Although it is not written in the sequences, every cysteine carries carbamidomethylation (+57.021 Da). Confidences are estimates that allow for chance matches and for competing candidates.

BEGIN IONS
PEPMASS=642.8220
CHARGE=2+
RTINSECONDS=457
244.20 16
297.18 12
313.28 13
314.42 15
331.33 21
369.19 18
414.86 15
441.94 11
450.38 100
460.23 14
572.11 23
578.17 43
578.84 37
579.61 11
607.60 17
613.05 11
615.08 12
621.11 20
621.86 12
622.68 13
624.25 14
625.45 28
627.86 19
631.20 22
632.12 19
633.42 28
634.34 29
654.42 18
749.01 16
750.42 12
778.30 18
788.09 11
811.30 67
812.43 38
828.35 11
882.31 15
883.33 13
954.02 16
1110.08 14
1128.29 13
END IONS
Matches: {"AANEAPAAEERR": "99%"}
Modifications: none; Molecular formula: C51H85N19O20; Monoisotopic mass: 1283.6218 Da; Cleavages seen: 7 of 11; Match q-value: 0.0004; Species: Trichococcus patagoniensis; Precursor neutral mass: 1283.629 Da; Order not fixed by the main ion series: N3-E4, P6-A7, A8-E9
Assigned peaks: y2-H2O (313.28); y2 (331.33); b4-NH3 (369.19); y7^2 (414.86); y8^2 (450.38); y3 (460.23); y10^2 (572.11); y11^2 (607.60); b7 (625.45); y7 (828.35)

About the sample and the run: The biological material was derived from Trichococcus patagoniensis. Sample conditions: strain: DSM 18806T; material: cells; treatment: growth at 0 °C; extract: French press lysate, in-gel tryptic digest; fraction: gel slice b. The digesting enzyme was trypsin. Instrument: LTQ Orbitrap (fragmentation by CID). The fragment scans are low resolution (about ±0.5 m/z).